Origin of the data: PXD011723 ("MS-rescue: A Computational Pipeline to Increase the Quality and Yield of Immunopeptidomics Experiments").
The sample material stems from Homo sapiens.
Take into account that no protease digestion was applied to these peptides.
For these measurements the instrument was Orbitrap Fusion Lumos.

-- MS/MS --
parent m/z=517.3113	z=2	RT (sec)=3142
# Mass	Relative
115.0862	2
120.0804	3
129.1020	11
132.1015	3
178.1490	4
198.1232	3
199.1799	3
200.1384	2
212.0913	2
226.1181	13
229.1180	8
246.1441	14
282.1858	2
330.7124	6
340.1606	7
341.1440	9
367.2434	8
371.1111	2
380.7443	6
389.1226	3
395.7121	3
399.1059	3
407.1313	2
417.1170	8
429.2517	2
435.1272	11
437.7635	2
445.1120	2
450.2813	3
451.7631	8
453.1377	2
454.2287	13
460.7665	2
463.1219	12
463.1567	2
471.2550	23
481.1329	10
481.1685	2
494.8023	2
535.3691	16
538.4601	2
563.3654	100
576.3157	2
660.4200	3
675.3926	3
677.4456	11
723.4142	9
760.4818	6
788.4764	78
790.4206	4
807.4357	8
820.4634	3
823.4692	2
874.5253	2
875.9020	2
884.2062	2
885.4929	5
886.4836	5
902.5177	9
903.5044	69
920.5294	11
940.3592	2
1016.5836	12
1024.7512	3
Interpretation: LPRPVPQNL 0.99
Mods: none; Formula: C47H80N14O12; Matched intensity: 71%; Bonds covered: 7 of 8; From protein: E3 ubiquitin-protein ligase RNF216 (RNF216, Q9NWF9); Position in protein: 784-792; Organism: Homo sapiens; Observed mass: 1032.608 Da
Assignments: y1 at 132.1015, internal PQ-CO at 198.1232, internal PQ at 226.1181, y2-NH3 at 229.1180, y2 at 246.1441, b5²⁺ at 282.1858, b6²⁺ at 330.7124, internal PQN at 340.1606, b3 at 367.2434, internal PRPV at 450.2813, b8²⁺ at 451.7631, y4-NH3 at 454.2287, y8²⁺ at 460.7665, y4 at 471.2550, a5 at 535.3691, b5 at 563.3654, b6 at 660.4200, internal PRPVPQ at 675.3926, a7 at 760.4818, b7 at 788.4764, y7 at 823.4692, a8 at 874.5253, b8-NH3 at 885.4929, b8 at 902.5177, y8-NH3 at 903.5044, y8 at 920.5294